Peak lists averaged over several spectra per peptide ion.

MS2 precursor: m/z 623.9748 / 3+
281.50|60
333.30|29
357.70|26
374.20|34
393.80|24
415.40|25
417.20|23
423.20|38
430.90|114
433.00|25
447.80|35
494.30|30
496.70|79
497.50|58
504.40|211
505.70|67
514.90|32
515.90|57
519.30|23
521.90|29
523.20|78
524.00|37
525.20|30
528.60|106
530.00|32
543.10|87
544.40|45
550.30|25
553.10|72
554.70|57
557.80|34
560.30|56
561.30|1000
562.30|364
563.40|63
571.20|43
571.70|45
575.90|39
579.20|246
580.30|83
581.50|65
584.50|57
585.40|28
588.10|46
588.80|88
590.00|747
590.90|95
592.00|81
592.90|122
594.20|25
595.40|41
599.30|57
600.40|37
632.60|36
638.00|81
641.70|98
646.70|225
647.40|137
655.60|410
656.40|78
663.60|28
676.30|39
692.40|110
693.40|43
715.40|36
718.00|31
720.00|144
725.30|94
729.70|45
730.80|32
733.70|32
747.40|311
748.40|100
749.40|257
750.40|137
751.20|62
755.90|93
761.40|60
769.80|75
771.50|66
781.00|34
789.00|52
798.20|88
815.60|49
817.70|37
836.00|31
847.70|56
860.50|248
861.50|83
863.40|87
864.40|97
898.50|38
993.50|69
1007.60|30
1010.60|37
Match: HAEQLPALFNGMPMGTR (confidence 99%)
Cleavages seen: 10 of 16 | Source protein: Acetylglutamate kinase (argB, P0A6C8) | Position in protein: 239-255 | Stretches of unproven order: H1-L5, P13-M14, T16-R17
Peak identities: 333.30 [y_3+]; 430.90 [b_8++]; 504.40 [b_9++]; 561.30 [y_5+]; 579.20 [b_5+]; 580.30 [b_5+ isotope]; 588.80 [y_11-H2O++]; 590.00 [b_11++]; 655.60 [b_12++]; 676.30 [b_6+]; 692.40 [y_6+]; 693.40 [y_6+ isotope]; 747.40 [b_7+]; 748.40 [b_7+ isotope]; 749.40 [y_7+]; 750.40 [y_7+ isotope]; 798.20 [b_15++]; 860.50 [b_8+]; 861.50 [b_8+ isotope]; 863.40 [y_8+]; 1007.60 [b_9+]

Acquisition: The sample was prepared from Escherichia coli. The fragmentation method was CID. Fragment masses are of low resolution, good to about 0.5 m/z.